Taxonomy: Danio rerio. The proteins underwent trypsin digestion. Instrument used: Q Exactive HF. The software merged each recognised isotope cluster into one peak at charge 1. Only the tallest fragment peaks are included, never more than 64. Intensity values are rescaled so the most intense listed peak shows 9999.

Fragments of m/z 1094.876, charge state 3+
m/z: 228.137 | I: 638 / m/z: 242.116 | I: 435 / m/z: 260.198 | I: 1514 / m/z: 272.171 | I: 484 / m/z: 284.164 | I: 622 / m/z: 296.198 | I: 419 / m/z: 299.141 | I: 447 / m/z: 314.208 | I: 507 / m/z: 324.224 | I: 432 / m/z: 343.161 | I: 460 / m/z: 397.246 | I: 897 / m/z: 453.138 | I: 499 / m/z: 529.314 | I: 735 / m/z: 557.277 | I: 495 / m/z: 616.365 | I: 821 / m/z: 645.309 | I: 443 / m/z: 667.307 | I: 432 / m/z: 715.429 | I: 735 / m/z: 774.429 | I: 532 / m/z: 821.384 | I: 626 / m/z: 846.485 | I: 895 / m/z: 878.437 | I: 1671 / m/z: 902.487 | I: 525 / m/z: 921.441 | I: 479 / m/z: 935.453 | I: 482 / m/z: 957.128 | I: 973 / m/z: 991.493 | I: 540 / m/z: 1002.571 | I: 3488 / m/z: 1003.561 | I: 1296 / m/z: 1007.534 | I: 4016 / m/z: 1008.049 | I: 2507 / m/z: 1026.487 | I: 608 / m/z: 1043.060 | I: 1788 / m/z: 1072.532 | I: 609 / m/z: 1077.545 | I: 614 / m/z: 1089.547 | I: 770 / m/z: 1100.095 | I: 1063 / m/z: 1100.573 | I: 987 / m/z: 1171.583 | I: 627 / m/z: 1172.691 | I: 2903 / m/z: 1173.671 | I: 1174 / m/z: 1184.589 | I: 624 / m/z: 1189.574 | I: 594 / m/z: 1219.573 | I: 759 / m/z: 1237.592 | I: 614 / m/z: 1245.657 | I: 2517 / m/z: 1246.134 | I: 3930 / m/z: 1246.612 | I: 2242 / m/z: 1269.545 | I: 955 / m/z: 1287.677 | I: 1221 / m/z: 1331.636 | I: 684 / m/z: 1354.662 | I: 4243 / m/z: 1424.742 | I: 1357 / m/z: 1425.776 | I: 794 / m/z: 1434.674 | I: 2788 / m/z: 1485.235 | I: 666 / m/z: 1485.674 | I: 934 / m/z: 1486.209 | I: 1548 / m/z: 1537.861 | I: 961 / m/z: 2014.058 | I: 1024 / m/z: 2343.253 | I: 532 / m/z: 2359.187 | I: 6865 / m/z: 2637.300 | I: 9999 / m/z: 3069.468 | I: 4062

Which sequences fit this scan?
IVTTC(cam)AFMC(cam)NAPLHEIHDGIGVMVQEVLK
Estimated confidence: 0.99

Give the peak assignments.
260.198 y2
616.365 y5
715.429 y6
846.485 y7
1002.571 y9
1172.691 y11
1287.677 y12
1424.742 y13
1537.861 y14
902.487 y16^2
2014.058 y18
1007.534 y18^2
1043.060 y19^2
1100.095 y20^2
2359.187 y21
2637.300 y23
1354.662 y24^2
1434.674 y25^2
1485.235 y26^2
314.208 b3
1269.545 b11
1171.583 y21-17^2
296.198 b3-18
397.246 b4-18
557.277 b5-18
343.161 internal DGIG

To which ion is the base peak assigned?
It is y23 at m/z 2637.300: the last 23 residues (FMCNAPLHEIHDGIGVMVQEVLK), charge 1+.

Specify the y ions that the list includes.
y2, y5, y6, y7, y9, y11, y12, y13, y14, y16, y18, y19, y20, y21, y23, y24, y25 and y26.

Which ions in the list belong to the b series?
b3 and b11.

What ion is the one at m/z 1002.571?
m/z 1002.571 = y9; the last 9 residues (GVMVQEVLK), charge 1+.